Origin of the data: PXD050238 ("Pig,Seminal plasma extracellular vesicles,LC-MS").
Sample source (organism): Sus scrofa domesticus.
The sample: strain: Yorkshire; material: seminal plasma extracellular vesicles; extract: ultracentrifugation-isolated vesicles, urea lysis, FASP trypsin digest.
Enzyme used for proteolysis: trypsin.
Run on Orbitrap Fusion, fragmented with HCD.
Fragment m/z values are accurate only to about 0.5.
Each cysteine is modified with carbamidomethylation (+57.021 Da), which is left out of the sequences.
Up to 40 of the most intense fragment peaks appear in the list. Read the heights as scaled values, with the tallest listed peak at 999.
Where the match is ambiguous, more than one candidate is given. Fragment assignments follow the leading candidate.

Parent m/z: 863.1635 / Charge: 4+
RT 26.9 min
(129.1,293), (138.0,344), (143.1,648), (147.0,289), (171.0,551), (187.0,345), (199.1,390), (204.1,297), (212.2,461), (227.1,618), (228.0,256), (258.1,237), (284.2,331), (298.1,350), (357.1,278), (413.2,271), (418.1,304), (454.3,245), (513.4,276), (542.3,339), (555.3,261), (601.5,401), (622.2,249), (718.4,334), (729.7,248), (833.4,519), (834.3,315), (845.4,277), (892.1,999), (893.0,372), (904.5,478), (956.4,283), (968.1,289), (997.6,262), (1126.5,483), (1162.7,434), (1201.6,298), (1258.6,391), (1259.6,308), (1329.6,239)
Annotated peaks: y1-H2O = 129.1 | a2 = 143.1 | y1 = 147.0 | b2 = 171.0 | b4 = 357.1 | y4 = 418.1 | y12++ = 601.5 | y7 = 718.4 | y8 = 833.4 | y8 isotope = 834.3 | y18++ = 892.1 | y9 = 904.5 | y19++ = 956.4 | b10 = 997.6 | b11 = 1126.5 | y23++ = 1162.7 | y12 = 1201.6 | y13 = 1258.6 | y13 isotope = 1259.6 | y14 = 1329.6
Putative IDs:
#1 VAGESQKPAEEPEGEEPNLEAGPEAADGKDASLK: good, 90%
Chemical formula: C144H229N39O59 | Mass error: +3.8 ppm | Bond coverage: 14 of 33 | From protein: CHD9 neighbor (CHD9NB, A0A8W4FNA7) | Species: Sus scrofa